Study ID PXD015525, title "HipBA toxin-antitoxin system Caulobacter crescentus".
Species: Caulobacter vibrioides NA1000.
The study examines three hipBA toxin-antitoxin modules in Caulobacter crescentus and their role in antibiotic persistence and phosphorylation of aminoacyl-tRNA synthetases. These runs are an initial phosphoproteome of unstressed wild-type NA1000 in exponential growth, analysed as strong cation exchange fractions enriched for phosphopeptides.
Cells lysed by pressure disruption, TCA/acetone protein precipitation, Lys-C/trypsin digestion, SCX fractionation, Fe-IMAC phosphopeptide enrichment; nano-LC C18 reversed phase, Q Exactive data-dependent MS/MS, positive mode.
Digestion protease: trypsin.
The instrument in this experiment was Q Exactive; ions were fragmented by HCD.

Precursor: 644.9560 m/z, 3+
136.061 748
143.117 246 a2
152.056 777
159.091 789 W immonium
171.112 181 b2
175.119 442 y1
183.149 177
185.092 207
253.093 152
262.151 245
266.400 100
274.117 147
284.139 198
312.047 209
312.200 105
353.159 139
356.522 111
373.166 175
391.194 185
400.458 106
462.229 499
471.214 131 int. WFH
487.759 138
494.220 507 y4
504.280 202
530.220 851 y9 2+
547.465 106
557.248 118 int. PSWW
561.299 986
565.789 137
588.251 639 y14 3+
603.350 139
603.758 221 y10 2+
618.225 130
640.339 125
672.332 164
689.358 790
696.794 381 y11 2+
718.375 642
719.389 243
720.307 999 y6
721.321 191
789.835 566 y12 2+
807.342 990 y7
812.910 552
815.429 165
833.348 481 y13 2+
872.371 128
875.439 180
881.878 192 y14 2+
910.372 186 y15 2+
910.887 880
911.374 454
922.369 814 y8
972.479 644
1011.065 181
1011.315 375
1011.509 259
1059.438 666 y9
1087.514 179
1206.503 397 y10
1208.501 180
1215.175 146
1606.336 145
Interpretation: LGPSWWFHDSPEGMMR
Conf.: 99%
Chemical formula: C88H121N23O23S2 | Calculated mass: 1931.8447 Da | Precursor error: +0.8 ppm | Share of listed intensity explained: 43% | Species: Caulobacter vibrioides | Measured neutral mass: 1931.846 Da | Order taken from the database: P11-E12, G13-M15